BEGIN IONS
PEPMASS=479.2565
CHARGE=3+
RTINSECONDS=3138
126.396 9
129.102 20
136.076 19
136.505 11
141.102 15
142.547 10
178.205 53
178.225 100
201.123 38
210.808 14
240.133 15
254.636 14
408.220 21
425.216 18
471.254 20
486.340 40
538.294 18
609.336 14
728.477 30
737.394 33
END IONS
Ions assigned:
y3+ +YSR	425.216
y4+ +L	538.294
y5+ +A	609.336
y7+ +GA	737.394
a2+	201.123
internal-DLK[+114.0429]	471.254
imm Y	136.076
Potential peptides:
* VEDLK[+114.0429]GAALYSR | 90%
Chemical formula: C62H102N18O21 | Calculated monoisotopic mass: 1434.7467 Da | Bond coverage: 4 of 11 | From protein: RNA exonuclease 1 homolog (REXO1, Q8N1G1) | Location: 917-928 | Precursor neutral mass: 1434.748 Da

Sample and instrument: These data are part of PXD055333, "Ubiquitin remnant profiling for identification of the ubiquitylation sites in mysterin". organism=Homo sapiens. Digestion enzyme: trypsin. Mass spectrometer: Orbitrap Fusion Lumos. Fragmentation method: HCD.